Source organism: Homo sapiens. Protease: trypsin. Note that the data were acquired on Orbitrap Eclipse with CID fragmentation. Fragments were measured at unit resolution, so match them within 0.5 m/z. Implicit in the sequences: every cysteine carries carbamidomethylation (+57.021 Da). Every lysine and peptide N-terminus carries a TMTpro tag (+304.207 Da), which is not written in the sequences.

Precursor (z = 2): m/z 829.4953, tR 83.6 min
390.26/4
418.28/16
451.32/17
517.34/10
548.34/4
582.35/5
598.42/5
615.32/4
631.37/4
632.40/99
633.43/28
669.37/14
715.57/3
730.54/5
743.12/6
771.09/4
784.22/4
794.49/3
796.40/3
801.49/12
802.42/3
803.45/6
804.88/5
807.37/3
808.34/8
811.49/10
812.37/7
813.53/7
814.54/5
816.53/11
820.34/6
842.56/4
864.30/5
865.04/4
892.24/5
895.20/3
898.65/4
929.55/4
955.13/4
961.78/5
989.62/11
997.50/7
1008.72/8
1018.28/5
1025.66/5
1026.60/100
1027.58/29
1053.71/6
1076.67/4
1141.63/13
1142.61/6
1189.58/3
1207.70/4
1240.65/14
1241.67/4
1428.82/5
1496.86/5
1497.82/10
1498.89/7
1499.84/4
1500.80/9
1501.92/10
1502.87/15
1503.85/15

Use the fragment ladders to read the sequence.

A neutral mass of 1656.976 Da follows from the precursor at m/z 829.4953 with charge 2+.

Series: y; read from: C-terminus; start: water plus a proton (19.018):
y1 451.32: +432.30 = K(+304.21)
y2 582.35: +131.03 = M
y3 669.37: +87.02 = S
y4 816.53: +147.16 = F
y5 929.55: +113.02 = L/I
y6 1026.60: +97.05 = P
y7 1141.63: +115.03 = D
y8 1240.65: +99.02 = V
From the last y ion to the intact peptide (MH+): 417.33 = L/I with the terminal +304.21

Reading the b ions from the N-terminus, with a proton (1.007) as the start:
b1 418.28: +417.27 = L/I with the terminal +304.21
b2 517.34: +99.06 = V
b3 632.40: +115.06 = D
b5 842.56: +210.16 = maybe L/I + P; order not shown
b6 989.62: +147.06 = F
b7 1076.67: +87.05 = S
b8 1207.70: +131.03 = M
End of the b ladder to MH+ - H2O: 432.27 = K(+304.21)

Answer: the peptide is LVDPLFSMK, with calculated mass 1656.977 Da. The mass differences alone cannot distinguish L from I.

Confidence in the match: secure
Interpreted peaks:
- 1026.60: y6
- 632.40: b3
- 1027.58: y6 isotope
- 633.43: b3 isotope
- 451.32: y1
- 418.28: b1
- 669.37: y3
- 1240.65: y8
- 1141.63: y7
- 816.53: y4
- 989.62: b6
- 517.34: b2
- 1142.61: y7 isotope
- 582.35: y2
- 1076.67: b7
- 390.26: a1
- 842.56: b5
- 1241.67: y8 isotope
- 1207.70: b8
- 929.55: y5
- 1189.58: b8-H2O